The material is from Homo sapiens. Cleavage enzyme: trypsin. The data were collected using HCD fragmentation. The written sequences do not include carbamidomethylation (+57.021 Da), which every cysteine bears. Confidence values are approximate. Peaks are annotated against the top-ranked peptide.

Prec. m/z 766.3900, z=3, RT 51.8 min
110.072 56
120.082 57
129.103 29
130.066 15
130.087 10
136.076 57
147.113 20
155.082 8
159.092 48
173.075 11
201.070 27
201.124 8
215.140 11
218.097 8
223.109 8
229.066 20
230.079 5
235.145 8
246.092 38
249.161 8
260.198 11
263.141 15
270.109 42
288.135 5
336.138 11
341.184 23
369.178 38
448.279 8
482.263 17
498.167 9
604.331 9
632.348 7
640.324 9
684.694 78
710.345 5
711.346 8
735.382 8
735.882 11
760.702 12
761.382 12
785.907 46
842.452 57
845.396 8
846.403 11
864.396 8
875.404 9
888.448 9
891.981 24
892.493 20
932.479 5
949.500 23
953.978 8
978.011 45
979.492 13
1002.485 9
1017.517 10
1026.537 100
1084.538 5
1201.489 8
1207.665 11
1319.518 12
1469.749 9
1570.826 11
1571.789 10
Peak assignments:
y(9)	1207.665
y(9)(2+)	604.331
y(11) +FD	1469.749
y(11)(2+)	735.382
y(12) +T	1570.826
y(12)(2+)	785.907
y(13)(2+) +I	842.452
y(14)(2+) +V	891.981
y(15)(2+) +D	949.500
y(16)(2+) +G	978.011
y(17)(2+) +P	1026.537
y(17)(3+)	684.694
b(2) +MN	246.092
y(17)-18(2+)	1017.517
b(2)-17	229.066
b(5)-17	498.167
a(2)	218.097
prec-17(3+)	760.702
H immonium	110.072
F immonium	120.082
W immonium	159.092
y(11)(2+)+i	735.882
Best match: MNPGDVITFDNWRLLHGRR (prob. 0.90)
PTMs: none
Theoretical neutral mass: 2296.1647 Da
Cleavages seen: 8 of 18
From protein: Gamma-butyrobetaine dioxygenase (BBOX1, O75936)
Position in protein: 332-350
Measured neutral mass: 2296.148 Da
Residues the ladder does not order: M1-N2, F9-D10, N11-R19